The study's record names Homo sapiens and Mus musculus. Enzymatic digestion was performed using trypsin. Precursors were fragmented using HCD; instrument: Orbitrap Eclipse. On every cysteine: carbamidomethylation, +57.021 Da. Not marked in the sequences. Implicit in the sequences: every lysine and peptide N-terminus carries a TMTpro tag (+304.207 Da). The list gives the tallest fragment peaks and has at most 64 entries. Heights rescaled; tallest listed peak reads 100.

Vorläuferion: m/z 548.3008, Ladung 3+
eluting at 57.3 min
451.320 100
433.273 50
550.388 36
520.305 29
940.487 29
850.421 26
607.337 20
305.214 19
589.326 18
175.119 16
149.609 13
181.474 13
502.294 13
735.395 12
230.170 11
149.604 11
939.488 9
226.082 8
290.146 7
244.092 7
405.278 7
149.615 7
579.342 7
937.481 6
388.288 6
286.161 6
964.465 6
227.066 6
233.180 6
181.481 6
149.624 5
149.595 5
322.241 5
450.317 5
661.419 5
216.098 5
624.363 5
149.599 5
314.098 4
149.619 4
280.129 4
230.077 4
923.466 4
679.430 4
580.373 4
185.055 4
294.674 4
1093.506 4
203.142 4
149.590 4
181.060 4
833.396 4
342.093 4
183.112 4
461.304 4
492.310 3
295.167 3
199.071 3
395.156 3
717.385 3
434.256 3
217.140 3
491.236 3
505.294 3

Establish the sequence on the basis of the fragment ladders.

The 3+ precursor ion, m/z 548.3008, has neutral mass 1641.881 Da.

Starting from water plus a proton (19.018), the y series reads from the C-terminus:
y1 451.320: +432.302 = K(+304.21)
y2 550.388: +99.068 = V
y3 679.430: +129.042 = E
Gap from the last y ion to MH+: 963.46 = residues not identified by this step

Starting from a proton (1.007), the b series reads from the N-terminus:
b1 433.273: +432.266 = Q with the terminal +304.21
b2 520.305: +87.032 = S
b3 607.337: +87.032 = S
b4 735.395: +128.058 = Q
b5 850.421: +115.026 = D
b6 964.465: +114.044 = N
b7 1093.506: +129.041 = E
Last b -> MH+ - H2O (whole peptide): 531.37 = possibly K(+304.21) + V (order not shown)

QSSQDNEVK, calculated mass 1641.882 Da, is the peptide that was matched.

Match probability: 0.99
Identified fragments: [(451.320, "y1"), (433.273, "b1"), (550.388, "y2"), (520.305, "b2"), (850.421, "b5"), (607.337, "b3"), (305.214, "tag ion"), (589.326, "b3-H2O"), (502.294, "b2-H2O"), (735.395, "b4"), (244.092, "int. QD"), (405.278, "a1"), (579.342, "a3"), (964.465, "b6"), (661.419, "y3-H2O"), (216.098, "int. SQ"), (230.077, "int. DN"), (679.430, "y3"), (1093.506, "b7"), (833.396, "b5-NH3"), (492.310, "a2"), (717.385, "b4-H2O")]